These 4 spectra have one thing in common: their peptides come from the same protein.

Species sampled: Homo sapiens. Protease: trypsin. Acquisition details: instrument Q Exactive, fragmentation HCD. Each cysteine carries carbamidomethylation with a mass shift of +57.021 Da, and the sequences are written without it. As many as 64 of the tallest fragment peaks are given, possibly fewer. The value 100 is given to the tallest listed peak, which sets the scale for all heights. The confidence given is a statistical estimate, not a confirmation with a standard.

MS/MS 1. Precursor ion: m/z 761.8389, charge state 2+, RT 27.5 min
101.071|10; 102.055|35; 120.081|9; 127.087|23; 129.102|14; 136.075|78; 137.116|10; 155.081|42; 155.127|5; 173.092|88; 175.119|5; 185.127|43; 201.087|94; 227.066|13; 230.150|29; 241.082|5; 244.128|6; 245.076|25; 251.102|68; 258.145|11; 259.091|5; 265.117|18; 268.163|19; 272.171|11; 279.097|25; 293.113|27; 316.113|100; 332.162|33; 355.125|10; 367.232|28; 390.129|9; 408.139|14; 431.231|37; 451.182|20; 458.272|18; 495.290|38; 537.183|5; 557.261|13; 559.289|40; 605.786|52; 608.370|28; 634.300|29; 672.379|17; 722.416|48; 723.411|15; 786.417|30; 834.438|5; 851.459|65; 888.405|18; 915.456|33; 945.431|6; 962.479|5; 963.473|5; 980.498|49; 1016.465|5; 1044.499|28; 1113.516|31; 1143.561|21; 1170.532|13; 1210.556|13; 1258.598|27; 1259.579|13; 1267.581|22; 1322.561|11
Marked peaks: 316.113 (b3), 201.087 (b2), 173.092 (a2), 136.075 (imm. Y), 851.459 (y7-CH4SO), 980.498 (y8-CH4SO), 722.416 (y6-CH4SO), 185.127 (y1), 559.289 (y4), 495.290 (y4-CH4SO), 431.231 (y3), 102.055 (imm. E), 915.456 (y7), 332.162 (y2), 786.417 (y6), 367.232 (y3-CH4SO), 1044.499 (y8), 1258.598 (y10-CH4SO), 1143.561 (y9-CH4SO), 268.163 (y2-CH4SO), 672.379 (y5), 408.139 (EDY internal), 101.071 (imm. Q), 390.129 (EDY-H2O internal), 537.183 (EDYE internal)
Shortlist: {"AEDYEENLQVM[Oxidation]R[Label:13C(6)15N(4)]": "very high, 99%"}

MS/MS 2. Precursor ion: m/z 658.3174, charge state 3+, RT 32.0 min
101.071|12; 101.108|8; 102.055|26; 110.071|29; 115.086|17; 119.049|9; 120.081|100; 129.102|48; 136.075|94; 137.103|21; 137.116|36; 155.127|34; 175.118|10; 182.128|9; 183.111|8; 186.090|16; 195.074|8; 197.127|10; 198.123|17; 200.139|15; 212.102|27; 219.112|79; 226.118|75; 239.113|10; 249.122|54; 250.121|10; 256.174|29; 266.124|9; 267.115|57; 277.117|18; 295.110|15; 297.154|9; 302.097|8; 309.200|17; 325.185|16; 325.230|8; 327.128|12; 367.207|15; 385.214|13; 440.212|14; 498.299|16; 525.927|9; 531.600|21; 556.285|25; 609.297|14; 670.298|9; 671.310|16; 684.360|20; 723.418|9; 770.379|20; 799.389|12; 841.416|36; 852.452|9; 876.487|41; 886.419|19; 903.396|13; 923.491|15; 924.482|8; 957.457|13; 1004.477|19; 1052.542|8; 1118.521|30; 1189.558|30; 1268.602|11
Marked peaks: 136.075 (imm. Y), 267.115 (a2), 137.116 (y1-H2O), 155.127 (y1), 110.071 (imm. H), 256.174 (y2), 102.055 (imm. E), 684.360 (y6), 886.419 (y8), 498.299 (y4), 295.110 (b2), 367.207 (y3-H2O), 903.396 (b7), 957.457 (y9), 385.214 (y3), 799.389 (y7), 101.071 (imm. Q), 302.097 (DGE internal)
Shortlist: {"YMLTHQELASDGEIETK[Label:13C(6)15N(2)]": "very high, 99%"}

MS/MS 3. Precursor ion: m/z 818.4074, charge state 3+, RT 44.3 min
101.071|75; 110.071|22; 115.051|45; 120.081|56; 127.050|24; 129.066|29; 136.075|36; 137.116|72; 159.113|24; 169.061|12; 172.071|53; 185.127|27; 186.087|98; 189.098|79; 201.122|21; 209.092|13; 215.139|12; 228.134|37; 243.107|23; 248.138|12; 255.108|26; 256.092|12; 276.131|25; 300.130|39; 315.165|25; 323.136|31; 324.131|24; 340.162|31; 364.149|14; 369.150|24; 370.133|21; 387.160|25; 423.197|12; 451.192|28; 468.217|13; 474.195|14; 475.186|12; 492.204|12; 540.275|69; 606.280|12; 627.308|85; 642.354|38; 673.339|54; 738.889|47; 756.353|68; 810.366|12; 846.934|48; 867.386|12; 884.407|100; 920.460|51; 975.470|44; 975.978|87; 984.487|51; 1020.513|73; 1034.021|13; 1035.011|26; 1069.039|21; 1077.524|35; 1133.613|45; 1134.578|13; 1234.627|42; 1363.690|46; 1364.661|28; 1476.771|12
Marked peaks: 884.407 (y8), 186.087 (GQ internal), 975.978 (y17-NH3++), 627.308 (y6), 101.071 (imm. Q), 1020.513 (y9), 540.275 (y5), 756.353 (y7), 120.081 (imm. F), 673.339 (y12-H2O++), 172.071 (b3), 984.487 (y17++), 920.460 (y16++), 846.934 (y15++), 738.889 (y13++), 1363.690 (y12), 1133.613 (y10), 115.051 (b2), 300.130 (b4), 228.134 (VQ internal), 185.127 (y1), 276.131 (QF internal), 315.165 (QSV internal), 387.160 (b5), 369.150 (b5-H2O), 243.107 (GGQ internal), 1069.039 (y19-NH3++), 370.133 (b5-NH3), 364.149 (FTD internal), 1034.021 (y18++), 468.217 (b6-H2O), 492.204 (QFTD internal), 215.139 (TL internal), 867.386 (y8-NH3), 248.138 (QF-CO internal), 1476.771 (y13)
Shortlist: {"GGGQSVQFTDIETLK[Label:13C(6)15N(2)]QESPNGSR[Label:13C(6)15N(4)]": "very high, 99%"}

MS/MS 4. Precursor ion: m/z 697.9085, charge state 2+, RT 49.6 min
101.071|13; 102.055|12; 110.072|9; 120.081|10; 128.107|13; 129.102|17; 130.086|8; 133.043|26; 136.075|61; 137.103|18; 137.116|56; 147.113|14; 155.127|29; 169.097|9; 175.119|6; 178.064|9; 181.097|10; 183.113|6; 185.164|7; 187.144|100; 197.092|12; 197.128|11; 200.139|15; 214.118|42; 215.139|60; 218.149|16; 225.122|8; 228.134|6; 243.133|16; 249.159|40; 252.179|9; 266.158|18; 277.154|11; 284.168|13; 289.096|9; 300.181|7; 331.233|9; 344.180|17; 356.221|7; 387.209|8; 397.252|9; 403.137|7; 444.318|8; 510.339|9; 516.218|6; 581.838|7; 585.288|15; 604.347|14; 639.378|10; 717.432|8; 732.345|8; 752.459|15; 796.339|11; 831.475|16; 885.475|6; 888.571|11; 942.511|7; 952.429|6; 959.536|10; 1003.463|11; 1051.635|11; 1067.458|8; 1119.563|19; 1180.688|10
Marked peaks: 187.144 (a2), 136.075 (imm. Y), 215.139 (b2), 137.116 (y1-H2O), 155.127 (y1), 266.158 (y2-H2O), 344.180 (b3), 752.459 (y6), 284.168 (y2), 102.055 (imm. E), 197.128 (b2-H2O), 888.571 (y7), 1051.635 (y8), 639.378 (y5), 397.252 (y3), 510.339 (y4), 581.838 (y9-H2O++), 885.475 (b7)
Shortlist: {"TLEYK[Label:13C(6)15N(2)]IEILEK[Label:13C(6)15N(2)]": "very high, 99%"}

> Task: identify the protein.
Kinesin-like protein KIF23 (KIF23, Q02241).

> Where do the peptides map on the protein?
AEDYEENLQVMR (417-428), TLEYKIEILEK (567-577), YMLTHQELASDGEIETK (858-874), GGGQSVQFTDIETLKQESPNGSR (885-907).

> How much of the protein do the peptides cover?
They cover 7% of the protein, 63 of its 960 residues.